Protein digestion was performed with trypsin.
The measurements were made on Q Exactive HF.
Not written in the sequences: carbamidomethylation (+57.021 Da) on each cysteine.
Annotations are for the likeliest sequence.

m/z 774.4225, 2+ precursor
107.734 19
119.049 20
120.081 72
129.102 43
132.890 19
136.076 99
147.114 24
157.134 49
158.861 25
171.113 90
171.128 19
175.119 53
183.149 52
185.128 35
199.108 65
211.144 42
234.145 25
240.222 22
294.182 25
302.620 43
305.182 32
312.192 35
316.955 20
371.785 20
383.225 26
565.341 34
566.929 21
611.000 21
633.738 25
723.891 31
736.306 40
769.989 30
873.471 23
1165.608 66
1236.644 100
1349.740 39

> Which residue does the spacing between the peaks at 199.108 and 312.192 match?
A gap of 113.084 fits leucine or isoleucine (L/I), residue mass 113.084.

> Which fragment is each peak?
147.11 → y1
234.15 → y2
305.18 → y3
565.34 → y5
1165.61 → y11
1236.64 → y12
1349.74 → y13
723.89 → y14^2+
199.11 → b2
312.19 → b3
383.23 → b4
129.10 → y1-H2O
294.18 → b3-H2O
171.11 → a2
157.13 → int(IA-CO)
183.15 → int(PI-CO)
185.13 → int(IA)
211.14 → int(PI)
120.08 → imm(F)

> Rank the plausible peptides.
TPIAGDIDLSFIASK
Estimated confidence: confident, 99%

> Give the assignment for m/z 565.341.
m/z 565.341 is identified as y5, representing the last 5 residues (FIASK), charge 1+.